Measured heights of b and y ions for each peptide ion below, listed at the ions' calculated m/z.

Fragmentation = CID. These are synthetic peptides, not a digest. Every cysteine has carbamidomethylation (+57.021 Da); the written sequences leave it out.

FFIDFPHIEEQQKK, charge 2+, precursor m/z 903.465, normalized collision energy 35
275.208, 17 "y2"; 295.144, 109 "b2"; 403.266, 34 "y3"; 408.228, 51 "b3"; 509.263, 18 "b8++"
520.280, 103 "y8++"; 523.255, 122 "b4"; 531.325, 73 "y4"; 568.807, 102 "y9++"; 573.785, 12 "b9++"
638.306, 29 "b10++"; 642.341, 433 "y10++"; 660.367, 115 "y5"; 670.324, 90 "b5"; 699.854, 99 "y11++"
702.335, 32 "b11++"; 756.396, 230 "y12++"; 766.364, 62 "b12++"; 767.376, 65 "b6"; 789.410, 230 "y6"
829.930, 102 "y13++"; 830.412, 159 "b13++"; 1017.519, 143 "b8"; 1039.553, 113 "y8"; 1136.606, 999 "y9"
1146.562, 125 "b9"; 1275.604, 86 "b10"; 1283.674, 245 "y10"; 1398.701, 107 "y11"; 1403.663, 87 "b11"
1511.785, 35 "y12"; 1531.722, 109 "b12"; 1658.854, 16 "y13"; 1659.817, 29 "b13"

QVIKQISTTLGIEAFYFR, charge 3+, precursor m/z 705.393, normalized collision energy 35
228.134, 17 "b2"; 235.160, 14 "b4++"; 243.129, 81 "y3++"; 299.190, 21 "b5++"; 322.187, 309 "y2"
341.218, 105 "b3"; 399.248, 52 "b7++"; 416.703, 52 "y6++"; 449.771, 55 "b8++"; 469.313, 41 "b4"
473.245, 205 "y7++"; 485.251, 828 "y3"; 500.295, 231 "b9++"; 501.756, 78 "y8++"; 556.837, 247 "b10++"
558.298, 268 "y9++"; 585.348, 751 "b11++"; 597.372, 65 "b5"; 608.822, 155 "y10++"; 632.319, 974 "y4"
641.890, 741 "b12++"; 659.346, 175 "y11++"; 710.456, 19 "b6"; 741.930, 867 "b14++"; 759.404, 112 "y13++"
797.488, 194 "b7"; 815.464, 637 "b15++"; 823.433, 40 "y14++"; 832.399, 780 "y6"; 896.996, 382 "b16++"
898.536, 87 "b8"; 944.022, 102 "y16++"; 945.483, 377 "y7"; 970.530, 184 "b17++"; 993.557, 60 "y17++"
999.583, 122 "b9"; 1002.504, 999 "y8"; 1112.667, 67 "b10"; 1115.588, 86 "y9"; 1169.689, 112 "b11"
1216.636, 18 "y10"; 1282.773, 13 "b12"; 1317.684, 17 "y11"; 1411.816, 2 "b13"; 1482.853, 11 "b14"
1517.800, 7 "y13"

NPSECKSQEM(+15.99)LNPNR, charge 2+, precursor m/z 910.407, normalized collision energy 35
289.162, 45 "y2"; 299.135, 22 "b3"; 386.215, 815 "y3"; 428.178, 97 "b4"; 445.213, 31 "y7++"
466.201, 11 "b8++"; 500.258, 454 "y4"; 509.243, 2 "y8++"; 588.208, 125 "b5"; 604.240, 8 "b10++"
613.342, 177 "y5"; 616.806, 39 "y10++"; 696.822, 310 "y11++"; 716.303, 272 "b6"; 760.377, 430 "y6"
761.343, 308 "y12++"; 766.329, 7 "b13++"; 803.335, 113 "b7"; 804.859, 690 "y13++"; 823.351, 5 "b14++"
853.385, 903 "y14++"; 889.420, 287 "y7"; 931.394, 77 "b8"; 1017.478, 231 "y8"; 1060.436, 296 "b9"
1104.510, 999 "y9"; 1207.472, 58 "b10"; 1232.605, 231 "y10"; 1320.556, 250 "b11"; 1392.636, 324 "y11"
1434.599, 466 "b12"; 1521.678, 114 "y12"; 1531.652, 4 "b13"; 1608.710, 52 "y13"; 1645.694, 43 "b14"
1705.763, 2 "y14"

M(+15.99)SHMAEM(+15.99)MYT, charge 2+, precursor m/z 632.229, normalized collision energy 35
235.075, 1 "b2"; 283.129, 123 "y2"; 352.131, 1 "b6++"; 372.134, 7 "b3"; 414.169, 32 "y3"
425.648, 13 "b7++"; 491.168, 176 "b8++"; 503.174, 15 "b4"; 515.196, 11 "y8++"; 558.712, 206 "y9++"
561.205, 16 "y4"; 572.700, 999 "b9++"; 690.247, 11 "y5"; 703.254, 14 "b6"; 761.284, 4 "y6"
850.289, 125 "b7"; 892.325, 2 "y7"; 981.330, 497 "b8"; 1029.384, 2 "y8"; 1116.416, 2 "y9"
1144.393, 27 "b9"

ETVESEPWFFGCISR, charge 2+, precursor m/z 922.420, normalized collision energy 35
262.151, 10 "y2"; 330.166, 15 "b3"; 375.235, 28 "y3"; 443.716, 11 "y7++"; 459.209, 29 "b4"
535.266, 40 "y4"; 536.755, 12 "y8++"; 546.241, 26 "b5"; 585.282, 39 "y9++"; 592.287, 278 "y5"
649.803, 11 "y10++"; 675.283, 130 "b6"; 693.319, 40 "y11++"; 739.356, 303 "y6"; 757.840, 33 "y12++"
772.336, 17 "b7"; 807.375, 66 "y13++"; 857.898, 19 "y14++"; 886.424, 260 "y7"; 958.415, 50 "b8"
1072.503, 36 "y8"; 1105.484, 65 "b9"; 1169.556, 999 "y9"; 1252.552, 67 "b10"; 1298.599, 109 "y10"
1309.573, 17 "b11"; 1385.631, 97 "y11"; 1469.604, 10 "b12"; 1514.673, 30 "y12"; 1582.688, 28 "b13"
1613.742, 5 "y13"; 1669.720, 12 "b14"

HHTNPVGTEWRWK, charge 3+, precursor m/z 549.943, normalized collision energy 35
167.100, 1 "y2++"; 245.611, 38 "b4++"; 275.125, 179 "b2"; 294.138, 198 "b5++"; 333.192, 42 "y2"
338.190, 132 "y4++"; 343.672, 81 "b6++"; 372.183, 64 "b7++"; 376.173, 36 "b3"; 402.711, 48 "y5++"
422.707, 41 "b8++"; 453.235, 50 "y6++"; 481.746, 145 "y7++"; 487.228, 39 "b9++"; 489.293, 36 "y3"
490.216, 389 "b4"; 531.280, 25 "y8++"; 579.806, 191 "y9++"; 580.268, 191 "b10++"; 587.268, 38 "b5"
636.828, 72 "y10++"; 658.318, 101 "b11++"; 675.373, 168 "y4"; 686.337, 87 "b6"; 687.352, 999 "y11++"
743.358, 81 "b7"; 751.358, 116 "b12++"; 755.881, 645 "y12++"; 804.415, 148 "y5"; 844.406, 22 "b8"
905.463, 53 "y6"; 962.484, 386 "y7"; 973.449, 41 "b9"; 1061.553, 6 "y8"; 1158.605, 5 "y9"
1159.528, 4 "b10"; 1272.648, 2 "y10"; 1315.629, 1 "b11"; 1373.696, 2 "y11"

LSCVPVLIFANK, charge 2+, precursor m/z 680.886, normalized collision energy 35
201.123, 8 "b2"; 261.156, 7 "y2"; 332.193, 11 "y3"; 353.218, 2 "y6++"; 361.154, 84 "b3"
451.279, 16 "y8++"; 460.222, 153 "b4"; 479.261, 134 "y4"; 557.275, 12 "b5"; 580.828, 146 "y10++"
592.345, 46 "y5"; 624.344, 36 "y11++"; 656.344, 24 "b6"; 705.429, 35 "y6"; 769.428, 54 "b7"
804.498, 13 "y7"; 882.512, 71 "b8"; 901.551, 999 "y8"; 1000.619, 92 "y9"; 1029.580, 10 "b9"
1100.617, 8 "b10"; 1160.650, 34 "y10"; 1214.660, 9 "b11"; 1247.682, 3 "y11"

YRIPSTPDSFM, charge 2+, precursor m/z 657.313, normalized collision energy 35
297.127, 175 "y2"; 320.172, 256 "b2"; 384.159, 42 "y3"; 408.224, 13 "b7++"; 433.256, 434 "b3"
499.186, 44 "y4"; 509.254, 58 "b9++"; 530.309, 105 "b4"; 582.788, 999 "b10++"; 596.238, 982 "y5"
617.341, 245 "b5"; 697.286, 176 "y6"; 718.388, 922 "b6"; 784.318, 27 "y7"; 815.441, 32 "b7"
881.371, 473 "y8"; 930.468, 96 "b8"; 994.455, 192 "y9"; 1017.500, 292 "b9"; 1150.556, 6 "y10"
1164.568, 183 "b10"

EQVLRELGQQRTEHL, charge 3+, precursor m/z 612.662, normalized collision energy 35
250.129, 3 "y4++"; 258.108, 25 "b2"; 269.161, 72 "y2"; 313.685, 2 "b5++"; 328.180, 3 "y5++"
357.177, 11 "b3"; 378.206, 3 "b6++"; 392.209, 8 "y6++"; 398.203, 8 "y3"; 434.748, 5 "b7++"
456.238, 23 "y7++"; 463.259, 12 "b8++"; 470.261, 5 "b4"; 484.749, 58 "y8++"; 499.251, 28 "y4"
541.291, 180 "y9++"; 591.317, 18 "b10++"; 605.812, 3 "y10++"; 626.362, 11 "b5"; 655.352, 31 "y5"
669.368, 33 "b11++"; 683.863, 69 "y11++"; 719.892, 89 "b12++"; 740.405, 203 "y12++"; 755.405, 73 "b6"
783.411, 46 "y6"; 784.413, 999 "b13++"; 789.939, 431 "y13++"; 852.942, 701 "b14++"; 853.968, 271 "y14++"
868.489, 19 "b7"; 911.469, 13 "y7"; 925.510, 17 "b8"; 968.491, 40 "y8"; 1053.569, 8 "b9"
1081.575, 5 "y9"; 1181.627, 1 "b10"; 1210.617, 2 "y10"; 1337.728, 1 "b11"

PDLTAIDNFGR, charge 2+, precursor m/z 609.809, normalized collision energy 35
175.119, 8 "y1"; 213.087, 319 "b2"; 232.140, 43 "y2"; 304.643, 1 "y5++"; 326.171, 288 "b3"
361.185, 3 "y6++"; 379.209, 86 "y3"; 396.704, 2 "y7++"; 427.219, 183 "b4"; 447.227, 4 "y8++"
493.252, 773 "y4"; 498.256, 360 "b5"; 503.769, 27 "y9++"; 561.283, 13 "y10++"; 608.279, 1 "y5"
611.340, 3 "b6"; 721.363, 999 "y6"; 726.367, 175 "b7"; 792.400, 943 "y7"; 840.410, 25 "b8"
893.448, 720 "y8"; 987.478, 35 "b9"; 1006.532, 347 "y9"; 1044.500, 7 "b10"; 1121.559, 105 "y10"

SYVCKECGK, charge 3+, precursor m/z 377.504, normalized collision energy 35
147.113, 2 "y1"; 182.586, 1 "y3++"; 204.134, 2 "y2"; 247.107, 1 "y4++"; 251.103, 105 "b2"
311.155, 6 "y5++"; 319.652, 3 "b5++"; 350.171, 13 "b3"; 364.165, 8 "y3"; 384.173, 1 "b6++"
391.170, 120 "y6++"; 440.704, 999 "y7++"; 464.189, 2 "b7++"; 493.208, 18 "y4"; 510.202, 5 "b4"
522.236, 39 "y8++"; 621.302, 9 "y5"; 638.297, 1 "b5"; 767.339, 1 "b6"; 781.333, 1 "y6"